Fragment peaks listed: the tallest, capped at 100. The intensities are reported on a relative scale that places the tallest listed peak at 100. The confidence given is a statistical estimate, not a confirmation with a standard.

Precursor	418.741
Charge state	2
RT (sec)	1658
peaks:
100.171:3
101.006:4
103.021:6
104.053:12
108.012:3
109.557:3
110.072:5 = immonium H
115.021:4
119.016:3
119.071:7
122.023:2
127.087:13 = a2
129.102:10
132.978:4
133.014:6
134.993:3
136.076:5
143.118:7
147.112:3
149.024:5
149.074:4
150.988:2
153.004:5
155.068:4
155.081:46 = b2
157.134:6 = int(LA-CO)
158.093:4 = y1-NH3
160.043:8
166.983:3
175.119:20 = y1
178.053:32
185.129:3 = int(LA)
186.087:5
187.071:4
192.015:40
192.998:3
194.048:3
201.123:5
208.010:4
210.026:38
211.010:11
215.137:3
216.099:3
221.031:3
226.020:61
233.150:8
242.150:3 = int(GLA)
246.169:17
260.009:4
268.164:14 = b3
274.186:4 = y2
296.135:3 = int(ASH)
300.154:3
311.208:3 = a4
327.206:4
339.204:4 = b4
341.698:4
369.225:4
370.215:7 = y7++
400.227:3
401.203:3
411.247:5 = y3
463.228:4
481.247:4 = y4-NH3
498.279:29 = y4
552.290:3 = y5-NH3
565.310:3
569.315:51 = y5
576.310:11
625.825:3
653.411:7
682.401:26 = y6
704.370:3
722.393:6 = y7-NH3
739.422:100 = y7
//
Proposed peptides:
1. PGLASHVR (99%)
Monoisotopic mass: 835.4664 Da; Intensity explained: 47%; Bonds covered: 7 of 7; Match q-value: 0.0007; Precursor neutral mass: 835.467 Da; Specificity: one end was not made by the enzyme; Residues whose order the peaks leave open: none

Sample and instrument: The digest was prepared with trypsin. Fragmentation was carried out by HCD, with Q Exactive as the instrument.